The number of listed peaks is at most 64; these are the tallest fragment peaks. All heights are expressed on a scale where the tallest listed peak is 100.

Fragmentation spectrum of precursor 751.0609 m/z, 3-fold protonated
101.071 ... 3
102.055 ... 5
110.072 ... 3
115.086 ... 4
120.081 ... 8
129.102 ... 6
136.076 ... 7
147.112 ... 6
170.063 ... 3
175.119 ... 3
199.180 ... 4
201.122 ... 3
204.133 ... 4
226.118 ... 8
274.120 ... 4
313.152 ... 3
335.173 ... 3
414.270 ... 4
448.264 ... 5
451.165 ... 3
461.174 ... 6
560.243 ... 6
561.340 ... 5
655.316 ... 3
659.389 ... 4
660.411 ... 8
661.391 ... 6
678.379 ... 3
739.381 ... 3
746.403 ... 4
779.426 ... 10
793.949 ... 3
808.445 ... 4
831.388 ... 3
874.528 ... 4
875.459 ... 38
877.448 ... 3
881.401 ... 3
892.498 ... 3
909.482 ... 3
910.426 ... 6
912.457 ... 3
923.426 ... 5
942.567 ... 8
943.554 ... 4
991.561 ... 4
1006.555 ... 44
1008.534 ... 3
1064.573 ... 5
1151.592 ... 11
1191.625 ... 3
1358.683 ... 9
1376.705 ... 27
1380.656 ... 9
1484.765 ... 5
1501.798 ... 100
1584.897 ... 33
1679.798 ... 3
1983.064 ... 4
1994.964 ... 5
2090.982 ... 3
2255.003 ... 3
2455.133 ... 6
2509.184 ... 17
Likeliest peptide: RFELLSEPQSGDLTSVTLMK
How sure: fairly high, 90%
Mods: none
Molecular formula: C98H163N25O33S
Mass error: +1.9 ppm
Backbone bonds with an ion: 7 of 19
Source protein: WD repeat-containing protein 55 (WDR55, Q9H6Y2)
Protein positions: 201-220
Organism: Homo sapiens
Order taken from the database: R1-L5, S6-E7, P8-Q9, G11-L13, S15-M19
Peak labels: y1 147.11, y6 678.38, y7 779.43, y10 1064.57, y11 1151.59, y13 1376.71, b5 659.39, b7 875.46, y1-H2O 129.10, y13-H2O 1358.68, internal-PQS 313.15, Imm-Q 101.07, Imm-E 102.06, Imm-F 120.08

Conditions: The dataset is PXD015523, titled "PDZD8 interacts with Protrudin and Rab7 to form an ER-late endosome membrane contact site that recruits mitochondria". Taxon: Homo sapiens. Experimental condition: strain: HCT116; material: cells; treatment: DSP crosslinking; extract: immunoprecipitation, on-bead tryptic digest. Digestion: trypsin. Data acquired on Q Exactive Plus. Fragment peaks have been charge-reduced to 1+ wherever their charge could be determined.